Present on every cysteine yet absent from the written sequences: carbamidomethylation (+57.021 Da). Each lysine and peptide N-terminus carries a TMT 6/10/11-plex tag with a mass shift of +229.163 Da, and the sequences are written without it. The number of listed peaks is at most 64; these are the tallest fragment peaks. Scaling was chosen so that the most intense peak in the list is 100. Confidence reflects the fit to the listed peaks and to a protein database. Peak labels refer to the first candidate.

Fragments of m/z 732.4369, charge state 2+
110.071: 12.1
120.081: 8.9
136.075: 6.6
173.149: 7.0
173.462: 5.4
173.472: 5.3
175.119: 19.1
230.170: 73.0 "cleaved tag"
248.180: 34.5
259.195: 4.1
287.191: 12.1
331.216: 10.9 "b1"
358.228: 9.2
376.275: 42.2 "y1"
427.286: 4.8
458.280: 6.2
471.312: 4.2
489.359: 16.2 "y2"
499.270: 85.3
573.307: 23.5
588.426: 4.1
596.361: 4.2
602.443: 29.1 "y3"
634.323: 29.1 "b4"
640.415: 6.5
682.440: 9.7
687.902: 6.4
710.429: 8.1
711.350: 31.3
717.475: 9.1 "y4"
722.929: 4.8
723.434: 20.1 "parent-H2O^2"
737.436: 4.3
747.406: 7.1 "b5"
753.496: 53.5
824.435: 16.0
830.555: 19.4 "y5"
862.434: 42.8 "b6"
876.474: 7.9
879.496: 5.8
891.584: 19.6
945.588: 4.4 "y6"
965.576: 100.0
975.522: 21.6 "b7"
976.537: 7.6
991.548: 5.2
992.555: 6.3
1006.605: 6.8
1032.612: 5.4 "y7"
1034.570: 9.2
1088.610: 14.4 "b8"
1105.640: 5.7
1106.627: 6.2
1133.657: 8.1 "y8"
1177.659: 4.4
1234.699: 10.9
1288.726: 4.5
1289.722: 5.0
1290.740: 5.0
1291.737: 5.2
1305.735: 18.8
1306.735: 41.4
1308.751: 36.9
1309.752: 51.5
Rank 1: TTSDLDLLK
Estimated probability: 0.99
Lower-ranked matches: n/a
Modified residues: only the fixed ones | Formula: C59[13C]8H116N12[15N]2O21 | Monoisotopic mass: 1462.8649 Da | Intensity explained: 32% | Cleavages seen: 8 of 8 | Species: Chaetomium thermophilum | Measured neutral mass: 1462.859 Da | Residues the ladder does not order: none

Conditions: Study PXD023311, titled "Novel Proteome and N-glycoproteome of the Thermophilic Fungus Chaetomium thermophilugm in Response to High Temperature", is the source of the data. This sample is of Thermochaetoides thermophila origin. Sample details: strain: CGMCC 3.17990; material: mycelium; medium: CCM medium; time: 3 days growth; temperature: 30, 50 and 55 °C mixed in one TMT set; fraction: 17. The protease here was trypsin. Instrument and fragmentation method: Q Exactive Plus, HCD.